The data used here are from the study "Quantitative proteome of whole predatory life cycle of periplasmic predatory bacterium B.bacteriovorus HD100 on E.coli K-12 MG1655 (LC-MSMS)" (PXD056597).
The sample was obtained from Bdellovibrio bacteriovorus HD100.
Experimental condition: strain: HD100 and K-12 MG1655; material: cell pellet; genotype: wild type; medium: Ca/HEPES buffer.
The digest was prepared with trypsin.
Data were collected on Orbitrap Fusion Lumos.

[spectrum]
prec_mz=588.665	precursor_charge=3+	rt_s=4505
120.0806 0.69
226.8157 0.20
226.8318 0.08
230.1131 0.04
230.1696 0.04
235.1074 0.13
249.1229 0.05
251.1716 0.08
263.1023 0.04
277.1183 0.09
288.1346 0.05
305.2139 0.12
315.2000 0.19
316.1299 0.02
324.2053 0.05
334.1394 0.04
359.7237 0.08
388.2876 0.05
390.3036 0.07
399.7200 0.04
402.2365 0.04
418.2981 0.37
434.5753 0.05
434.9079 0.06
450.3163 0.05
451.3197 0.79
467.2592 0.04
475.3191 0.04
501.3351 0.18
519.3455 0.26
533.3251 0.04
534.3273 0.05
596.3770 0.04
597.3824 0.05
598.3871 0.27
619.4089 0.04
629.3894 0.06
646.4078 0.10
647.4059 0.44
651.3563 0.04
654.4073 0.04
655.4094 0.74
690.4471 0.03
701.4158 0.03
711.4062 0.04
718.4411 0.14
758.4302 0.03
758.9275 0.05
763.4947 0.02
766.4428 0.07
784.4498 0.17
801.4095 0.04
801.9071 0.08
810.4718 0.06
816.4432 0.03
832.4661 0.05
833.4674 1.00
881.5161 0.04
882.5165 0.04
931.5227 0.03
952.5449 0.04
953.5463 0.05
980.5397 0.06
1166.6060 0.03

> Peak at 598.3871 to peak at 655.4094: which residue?
The step is 57.0223; glycine (G) has residue mass 57.0215 and matches it.

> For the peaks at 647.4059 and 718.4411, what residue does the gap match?
gap=71.0352; residue=alanine (A); residue mass=71.0371

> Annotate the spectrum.
451.3197  y1
598.3871  y2
655.4094  y3
784.4498  y4
931.5227  y5
418.2981  b1
519.3455  b2
647.4059  b3
718.4411  b4
833.4674  b5
980.5397  b6
1166.6060  b8
766.4428  y4-H2O
501.3351  b2-H2O
629.3894  b3-H2O
701.4158  b4-NH3
816.4432  b5-NH3
390.3036  a1
619.4089  a3
690.4471  a4
952.5449  a6
230.1131  internal TQ
235.1074  internal DF-CO
249.1229  internal FE-CO
263.1023  internal DF
277.1183  internal FE
334.1394  internal ADF
120.0806  immonium F
305.2139  intact tag
953.5463  a6+i

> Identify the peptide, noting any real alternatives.
[+304.2071]-LTQADFEGFK[+304.2071]
Assignment confidence: high

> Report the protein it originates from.
Antitoxin (Bd1708, Q6MMC8), residues 52 to 61.